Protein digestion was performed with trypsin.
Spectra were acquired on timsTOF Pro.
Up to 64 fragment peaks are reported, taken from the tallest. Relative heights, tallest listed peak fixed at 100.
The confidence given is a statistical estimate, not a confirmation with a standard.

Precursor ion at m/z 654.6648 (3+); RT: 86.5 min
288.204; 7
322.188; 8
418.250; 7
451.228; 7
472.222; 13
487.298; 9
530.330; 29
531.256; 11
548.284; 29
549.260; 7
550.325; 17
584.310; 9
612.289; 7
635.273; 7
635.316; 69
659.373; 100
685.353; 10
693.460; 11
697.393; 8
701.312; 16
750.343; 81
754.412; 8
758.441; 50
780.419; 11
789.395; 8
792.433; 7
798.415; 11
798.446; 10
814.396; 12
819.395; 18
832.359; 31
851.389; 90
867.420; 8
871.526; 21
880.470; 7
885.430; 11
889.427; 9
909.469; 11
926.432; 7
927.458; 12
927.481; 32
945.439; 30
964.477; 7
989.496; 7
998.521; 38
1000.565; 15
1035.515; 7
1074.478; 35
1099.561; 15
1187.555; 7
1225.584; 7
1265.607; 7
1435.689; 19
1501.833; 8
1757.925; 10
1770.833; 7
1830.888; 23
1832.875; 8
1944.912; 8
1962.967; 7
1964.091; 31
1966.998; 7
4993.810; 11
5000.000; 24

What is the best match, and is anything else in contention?
LPPLEFTEALTDSPEFR
Posterior probability: 99%

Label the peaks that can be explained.
322.19 -> y2, 451.23 -> y3, 531.26 -> y4-NH3, 548.28 -> y4, 550.33 -> b5, 584.31 -> internal PPLEF, 635.32 -> y5, 685.35 -> internal PPLEFT, 697.39 -> b6, 750.34 -> y6, 798.45 -> b7, 819.40 -> y14-NH3²⁺, 851.39 -> y7, 867.42 -> y15-H2O²⁺, 909.47 -> b8-H2O, 927.48 -> b8, 964.48 -> y8, 998.52 -> b9, 1035.52 -> y9, 1265.61 -> y11, 1830.89 -> y16-H2O

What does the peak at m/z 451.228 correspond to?
m/z: 451.228 | Ion: y3 | Description: the last 3 residues (EFR), charge 1+

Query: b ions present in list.
b5, b6, b7, b8 and b9.

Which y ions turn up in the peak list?
y2, y3, y4, y5, y6, y7, y8, y9 and y11.

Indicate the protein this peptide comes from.
Rho GTPase-activating protein 26 (EDS130_LOCUS6934, A0A815XGP5, Adineta ricciae), residues 5 to 21 (shared; other genes: 7).